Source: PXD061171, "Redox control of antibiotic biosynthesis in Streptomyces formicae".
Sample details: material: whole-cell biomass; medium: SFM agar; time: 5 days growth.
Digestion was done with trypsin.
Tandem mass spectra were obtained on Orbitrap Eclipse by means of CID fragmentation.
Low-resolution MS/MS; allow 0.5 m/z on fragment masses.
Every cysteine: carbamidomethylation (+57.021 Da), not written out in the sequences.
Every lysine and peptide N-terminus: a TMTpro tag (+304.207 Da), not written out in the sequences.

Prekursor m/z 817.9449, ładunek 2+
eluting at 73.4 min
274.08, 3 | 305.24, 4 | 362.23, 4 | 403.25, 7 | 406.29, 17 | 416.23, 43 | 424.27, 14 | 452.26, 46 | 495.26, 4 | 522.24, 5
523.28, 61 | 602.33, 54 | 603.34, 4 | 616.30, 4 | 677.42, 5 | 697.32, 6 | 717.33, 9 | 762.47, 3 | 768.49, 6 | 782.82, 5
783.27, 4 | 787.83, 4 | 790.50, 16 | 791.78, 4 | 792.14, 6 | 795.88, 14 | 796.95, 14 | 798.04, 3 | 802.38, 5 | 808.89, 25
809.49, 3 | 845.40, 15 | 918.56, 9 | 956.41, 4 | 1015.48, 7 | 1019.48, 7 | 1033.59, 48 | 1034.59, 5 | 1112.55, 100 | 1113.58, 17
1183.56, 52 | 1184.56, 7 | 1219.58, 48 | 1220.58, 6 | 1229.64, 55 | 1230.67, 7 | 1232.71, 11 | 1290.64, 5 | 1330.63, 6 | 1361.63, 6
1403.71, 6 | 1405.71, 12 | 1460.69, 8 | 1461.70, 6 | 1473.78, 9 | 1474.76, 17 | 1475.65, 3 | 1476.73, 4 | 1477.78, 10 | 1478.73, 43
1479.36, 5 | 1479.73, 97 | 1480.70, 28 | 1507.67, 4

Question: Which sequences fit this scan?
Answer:
1) FAPGLGADADALGR - 99%

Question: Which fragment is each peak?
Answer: y4 = 416.23; y6 = 602.33; y7 = 717.33; y9 = 845.40; y12 = 1112.55; y13 = 1183.56; b1 = 452.26; b2 = 523.28; b4 = 677.42; b5 = 790.50; b7 = 918.56; b8 = 1033.59; b10 = 1219.58; b11 = 1290.64; b12 = 1403.71; b13 = 1460.69; a1 = 424.27; a2 = 495.26; a5 = 762.47; precursor-H2O++ = 808.89; b8 isotope = 1034.59; y12 isotope = 1113.58; y13 isotope = 1184.56; b10 isotope = 1220.58; b13 isotope = 1461.70

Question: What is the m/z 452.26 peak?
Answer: That's b1 at m/z 452.26, in other words the first residue (F), charge 1+.

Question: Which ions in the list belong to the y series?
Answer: y4, y6, y7, y9, y12 and y13.

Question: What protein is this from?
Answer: O-methyltransferase (KY5_6675, A0A291QJR9), residues 45 to 58.

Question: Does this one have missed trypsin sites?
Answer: No, none.